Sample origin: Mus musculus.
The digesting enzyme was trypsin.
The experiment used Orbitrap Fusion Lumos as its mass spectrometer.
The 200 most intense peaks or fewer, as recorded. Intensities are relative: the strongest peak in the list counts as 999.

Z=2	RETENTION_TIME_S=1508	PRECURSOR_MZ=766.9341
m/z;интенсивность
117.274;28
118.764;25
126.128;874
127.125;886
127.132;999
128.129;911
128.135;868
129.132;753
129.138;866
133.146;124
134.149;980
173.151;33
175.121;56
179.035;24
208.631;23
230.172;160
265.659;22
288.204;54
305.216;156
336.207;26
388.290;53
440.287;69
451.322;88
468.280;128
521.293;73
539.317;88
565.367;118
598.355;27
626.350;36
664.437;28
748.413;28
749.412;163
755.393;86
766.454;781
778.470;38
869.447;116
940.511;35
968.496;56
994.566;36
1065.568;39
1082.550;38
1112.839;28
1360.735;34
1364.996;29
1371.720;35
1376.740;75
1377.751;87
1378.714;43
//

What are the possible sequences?
(+304.21)-YASENVNK(+304.21)
Posterior probability: 0.99

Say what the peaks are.
reporter ion at 126.128 | reporter ion at 127.125 | reporter ion at 127.132 | reporter ion at 128.129 | reporter ion at 128.135 | reporter ion at 129.132 | reporter ion at 129.138 | reporter ion at 133.146 | reporter ion at 134.149 | tag ion at 305.216 | a1 at 440.287 | y1 at 451.322 | b1 at 468.280 | b2 at 539.317 | y2 at 565.367 | a3 at 598.355 | b3 at 626.350 | y3 at 664.437 | b4 at 755.393 | y4 at 778.470 | b5 at 869.447 | a6 at 940.511 | b6 at 968.496 | y6 at 994.566 | b7 at 1082.550

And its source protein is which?
Ras-related protein Rab-1A (Rab1a, P62821), residues 112 to 119; the same sequence is also encoded elsewhere (other genes: 1).

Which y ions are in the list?
y1, y2, y3, y4 and y6.

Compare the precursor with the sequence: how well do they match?
We calculate m/z 766.9319, so the error is +2.9 ppm.